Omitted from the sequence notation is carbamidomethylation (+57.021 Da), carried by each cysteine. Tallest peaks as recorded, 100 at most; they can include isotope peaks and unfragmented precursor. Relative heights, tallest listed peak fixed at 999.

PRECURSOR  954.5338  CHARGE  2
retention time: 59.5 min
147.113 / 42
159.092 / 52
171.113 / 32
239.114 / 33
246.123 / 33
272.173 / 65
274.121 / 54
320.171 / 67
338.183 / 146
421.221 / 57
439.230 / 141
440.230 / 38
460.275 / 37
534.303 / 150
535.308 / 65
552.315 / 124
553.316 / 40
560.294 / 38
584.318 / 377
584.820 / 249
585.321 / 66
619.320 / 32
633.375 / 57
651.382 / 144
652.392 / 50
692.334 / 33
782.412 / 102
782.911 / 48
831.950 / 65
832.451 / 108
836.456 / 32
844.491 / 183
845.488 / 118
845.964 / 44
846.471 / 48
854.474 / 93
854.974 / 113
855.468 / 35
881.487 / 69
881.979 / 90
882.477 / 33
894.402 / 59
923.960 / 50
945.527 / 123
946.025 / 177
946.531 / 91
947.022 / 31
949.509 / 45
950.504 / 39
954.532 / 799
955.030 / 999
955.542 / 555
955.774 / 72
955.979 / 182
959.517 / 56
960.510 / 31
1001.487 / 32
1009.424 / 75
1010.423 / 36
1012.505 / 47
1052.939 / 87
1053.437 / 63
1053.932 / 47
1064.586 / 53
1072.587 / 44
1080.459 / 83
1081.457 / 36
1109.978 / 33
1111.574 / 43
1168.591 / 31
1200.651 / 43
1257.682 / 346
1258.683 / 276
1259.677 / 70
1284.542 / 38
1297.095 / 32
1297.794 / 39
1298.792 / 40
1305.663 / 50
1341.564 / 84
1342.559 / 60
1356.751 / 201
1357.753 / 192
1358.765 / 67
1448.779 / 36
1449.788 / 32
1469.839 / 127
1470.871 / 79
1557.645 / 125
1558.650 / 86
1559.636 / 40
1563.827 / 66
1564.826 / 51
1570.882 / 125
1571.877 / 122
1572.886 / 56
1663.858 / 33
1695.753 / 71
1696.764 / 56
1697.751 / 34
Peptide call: SLHTLVGQLDLRDDVVK
Conf.: confident, 99%
Modified residues: none; Monoisotopic mass: 1907.0476 Da; Intensity explained: 62%; Source protein: MAP3K12-binding inhibitory protein 1 (MBIP, Q9NS73); Protein positions: 36-52; Observed mass: 1907.053 Da
Explained peaks: 147.113 = y1; 460.275 = y4; 844.491 = y7; 959.517 = y8; 1200.651 = y10; 1257.682 = y11; 1356.751 = y12; 1469.839 = y13; 1570.882 = y14; 854.474 = y15++; 338.183 = b3; 439.230 = b4; 552.315 = b5; 651.382 = b6; 836.456 = b8; 1064.586 = b10; 1448.779 = b13; 1563.827 = b14; 782.412 = b14++; 831.950 = b15++; 881.487 = b16++; 845.964 = y15-NH3++; 320.171 = b3-H2O; 421.221 = b4-H2O; 534.303 = b5-H2O; 633.375 = b6-H2O; 945.527 = precursor-H2O++; 946.025 = precursor-NH3++; 954.532 = precursor++; 239.114 = internal-HT; 440.230 = b4 M+1; 535.308 = b5-H2O M+1; 553.316 = b5 M+1; 782.911 = b14++ M+1; 832.451 = b15++ M+1; 845.488 = y7 M+1; 846.471 = y15-NH3++ M+1; 854.974 = y15++ M+1; 855.468 = y15++ M+2; 946.531 = precursor-NH3++ M+1; 955.030 = precursor++ M+1; 1258.683 = y11 M+1; 1259.677 = y11 M+2; 1357.753 = y12 M+1; 1358.765 = y12 M+2; 1449.788 = b13 M+1; 1564.826 = b14 M+1; 1571.877 = y14 M+1; 1572.886 = y14 M+2

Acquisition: Source organism: Homo sapiens. Sample details: strain: U2OS; treatment: hydroxyurea; time: 2 h; extract: His10-SUMO-2 conjugate purification (denaturing). Digestion enzyme: trypsin. Peptide fragmentation: HCD.